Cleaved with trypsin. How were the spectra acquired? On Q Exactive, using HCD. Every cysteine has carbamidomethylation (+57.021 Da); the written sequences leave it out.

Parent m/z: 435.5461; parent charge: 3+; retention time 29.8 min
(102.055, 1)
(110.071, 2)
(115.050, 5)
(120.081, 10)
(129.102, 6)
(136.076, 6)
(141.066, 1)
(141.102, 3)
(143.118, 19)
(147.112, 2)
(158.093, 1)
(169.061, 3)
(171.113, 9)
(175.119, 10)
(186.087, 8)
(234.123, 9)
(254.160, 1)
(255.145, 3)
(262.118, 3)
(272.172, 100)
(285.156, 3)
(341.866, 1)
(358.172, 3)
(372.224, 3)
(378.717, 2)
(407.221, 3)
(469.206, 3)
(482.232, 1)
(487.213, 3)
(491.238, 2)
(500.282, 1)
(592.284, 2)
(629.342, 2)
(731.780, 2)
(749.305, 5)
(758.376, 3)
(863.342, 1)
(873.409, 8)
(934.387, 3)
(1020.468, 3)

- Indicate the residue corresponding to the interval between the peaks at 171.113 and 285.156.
  The separation is 114.043, consistent with asparagine (N) at residue mass 114.043.

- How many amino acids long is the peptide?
  Length: 10 residues.

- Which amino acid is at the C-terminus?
  The residue is arginine (R).

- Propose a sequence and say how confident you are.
  VANFDEK[GG]DPR
ID confidence: confident, 99%

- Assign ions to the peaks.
  - immonium E, 102.055
- immonium F, 120.081
- a2, 143.118
- y1-NH3, 158.093
- b2, 171.113
- y1, 175.119
- internal-AN, 186.087
- internal-NF-CO, 234.123
- y2-H2O, 254.160
- y2-NH3, 255.145
- internal-NF, 262.118
- y2, 272.172
- b3, 285.156
- internal-K[GG]D, 358.172
- internal-DEK[GG]-H2O, 469.206
- internal-DEK[GG], 487.213
- y4, 629.342
- y5, 758.376
- y6, 873.409
- y7, 1020.468

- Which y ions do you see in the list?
  y1, y2, y4, y5, y6 and y7.

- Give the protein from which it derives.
  Rab GDP dissociation inhibitor beta (Gdi2, Q61598), residues 147 to 156.

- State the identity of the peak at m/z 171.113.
  mz=171.113; ion=b2; description=the first 2 residues (VA), charge 1+

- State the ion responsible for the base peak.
  Peak at m/z 272.172, assigned y2: the last 2 residues (PR), charge 1+.